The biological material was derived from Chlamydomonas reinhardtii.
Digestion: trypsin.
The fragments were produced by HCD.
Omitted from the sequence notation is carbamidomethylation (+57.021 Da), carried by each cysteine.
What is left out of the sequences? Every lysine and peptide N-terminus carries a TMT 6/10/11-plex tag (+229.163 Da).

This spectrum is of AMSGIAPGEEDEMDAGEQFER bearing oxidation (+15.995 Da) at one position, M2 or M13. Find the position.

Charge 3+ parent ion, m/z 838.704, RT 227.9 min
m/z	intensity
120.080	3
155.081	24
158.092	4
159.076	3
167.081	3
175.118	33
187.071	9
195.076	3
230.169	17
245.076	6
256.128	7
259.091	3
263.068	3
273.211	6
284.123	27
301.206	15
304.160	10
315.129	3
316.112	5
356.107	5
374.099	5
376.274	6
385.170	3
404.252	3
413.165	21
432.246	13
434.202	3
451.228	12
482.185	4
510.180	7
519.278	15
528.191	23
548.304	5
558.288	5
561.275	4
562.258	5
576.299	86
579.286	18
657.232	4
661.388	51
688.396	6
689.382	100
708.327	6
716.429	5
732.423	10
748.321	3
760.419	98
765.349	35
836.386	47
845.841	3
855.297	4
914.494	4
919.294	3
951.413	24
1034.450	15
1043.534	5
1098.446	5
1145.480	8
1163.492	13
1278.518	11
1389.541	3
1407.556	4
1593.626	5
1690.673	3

Placement on M13 fits b4 at 576.299, b5 at 689.382 and b6 at 760.419; placement on M2 does not. M13 is the site: AMSGIAPGEEDEM(ox)DAGEQFER.

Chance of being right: 0.99
Peaks accounted for:
120.08 → immonium F
155.08 → int. PG
158.09 → y1-NH3
159.08 → int. GE-CO
175.12 → y1
187.07 → int. GE
230.17 → tag ion
245.08 → int. ED
259.09 → int. EE
263.07 → int. M(ox)D
273.21 → a1
284.12 → int. PGE
301.21 → b1
304.16 → y2
315.13 → int. GEQ
316.11 → int. GEE
404.25 → a2
413.17 → int. PGEE
432.25 → b2
434.20 → y3-NH3
451.23 → y3
519.28 → b3
528.19 → int. PGEED
548.30 → a4
558.29 → b4-H2O
561.28 → y4-H2O
562.26 → y4-NH3
576.30 → b4
579.29 → y4
657.23 → int. PGEEDE
661.39 → a5
689.38 → b5
708.33 → y5
732.42 → a6
748.32 → y6-NH3
760.42 → b6
765.35 → y6
836.39 → y7
914.49 → b8
951.41 → y8
1034.45 → y9-CH4SO
1043.53 → b9
1098.45 → y9
1163.49 → y10-CH4SO
1278.52 → y11-CH4SO
1407.56 → y12-CH4SO
1593.63 → y14-CH4SO
1690.67 → y15-CH4SO